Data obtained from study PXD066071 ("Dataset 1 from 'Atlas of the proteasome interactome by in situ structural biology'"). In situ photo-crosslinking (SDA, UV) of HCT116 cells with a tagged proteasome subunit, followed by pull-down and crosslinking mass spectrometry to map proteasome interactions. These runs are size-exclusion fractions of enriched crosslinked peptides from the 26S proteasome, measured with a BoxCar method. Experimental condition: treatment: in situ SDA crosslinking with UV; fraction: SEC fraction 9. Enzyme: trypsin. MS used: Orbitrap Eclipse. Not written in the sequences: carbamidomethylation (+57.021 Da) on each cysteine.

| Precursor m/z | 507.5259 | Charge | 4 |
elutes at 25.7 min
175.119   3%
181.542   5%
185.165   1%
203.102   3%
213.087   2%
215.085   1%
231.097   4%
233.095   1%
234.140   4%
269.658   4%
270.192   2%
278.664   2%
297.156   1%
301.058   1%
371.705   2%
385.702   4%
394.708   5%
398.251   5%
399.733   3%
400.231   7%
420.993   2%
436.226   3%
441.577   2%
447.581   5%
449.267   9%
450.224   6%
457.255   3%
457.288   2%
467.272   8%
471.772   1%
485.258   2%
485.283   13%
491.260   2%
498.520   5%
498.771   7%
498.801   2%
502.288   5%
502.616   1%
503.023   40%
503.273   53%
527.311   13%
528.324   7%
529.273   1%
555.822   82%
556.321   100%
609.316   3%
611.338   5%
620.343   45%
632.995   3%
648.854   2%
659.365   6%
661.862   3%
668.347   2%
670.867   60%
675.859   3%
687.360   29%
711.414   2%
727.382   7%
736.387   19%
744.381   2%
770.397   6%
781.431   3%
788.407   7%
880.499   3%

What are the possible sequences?
1) RLQSAMTEGGVVLREPQR - near certain

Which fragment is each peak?
y1: 175.119
int TE-CO: 203.102
int TE-H2O: 213.087
int MT-H2O: 215.085
int TE: 231.097
int MT: 233.095
b4-H2O²⁺: 234.140
b5-H2O²⁺: 269.658
b2: 270.192
b5²⁺: 278.664
b7-H2O²⁺: 385.702
b7²⁺: 394.708
b3: 398.251
y6²⁺: 399.733
y3: 400.231
y12³⁺: 447.581
y7²⁺: 449.267
b8-H2O²⁺: 450.224
a4: 457.288
b4-H2O: 467.272
b4: 485.283
y13³⁺: 491.260
y8²⁺: 498.801
parent-H2O⁴⁺: 503.023
parent-NH3⁴⁺: 503.273
y9²⁺: 527.311
a5: 528.324
y4: 529.273
y10²⁺: 555.822
b5: 556.321
y11-H2O²⁺: 611.338
y11²⁺: 620.343
a6: 659.365
y12-H2O²⁺: 661.862
y5-NH3: 668.347
y12²⁺: 670.867
b6: 687.360
y13-H2O²⁺: 727.382
y13²⁺: 736.387
b7-H2O: 770.397
y6-NH3: 781.431
b7: 788.407
y7-NH3: 880.499

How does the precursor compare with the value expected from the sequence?
Since the calculated m/z is 507.5258, the error works out to +0.1 ppm.

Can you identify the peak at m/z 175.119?
Peak at m/z 175.119, assigned y1: the last residue (R), charge 1+.